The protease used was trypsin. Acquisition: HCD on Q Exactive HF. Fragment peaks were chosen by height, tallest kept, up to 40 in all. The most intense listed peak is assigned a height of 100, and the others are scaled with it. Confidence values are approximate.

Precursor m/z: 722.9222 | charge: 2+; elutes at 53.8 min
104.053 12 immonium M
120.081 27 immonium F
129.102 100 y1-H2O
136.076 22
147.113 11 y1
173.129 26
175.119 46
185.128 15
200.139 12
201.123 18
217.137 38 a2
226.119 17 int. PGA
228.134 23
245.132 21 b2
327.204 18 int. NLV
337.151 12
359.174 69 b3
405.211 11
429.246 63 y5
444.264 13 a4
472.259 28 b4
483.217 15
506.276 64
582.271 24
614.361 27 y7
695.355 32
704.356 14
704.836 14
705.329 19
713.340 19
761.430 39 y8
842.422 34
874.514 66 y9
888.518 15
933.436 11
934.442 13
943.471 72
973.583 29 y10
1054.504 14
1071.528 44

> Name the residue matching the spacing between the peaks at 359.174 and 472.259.
Here the gap is 113.085, a match for leucine or isoleucine (L/I) with its residue mass of 113.084.

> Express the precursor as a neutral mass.
1443.830 Da, which is the difference m/z − 1.00728 multiplied by 2.

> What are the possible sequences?
MINLVLFGKPGAGK
Posterior probability: 99%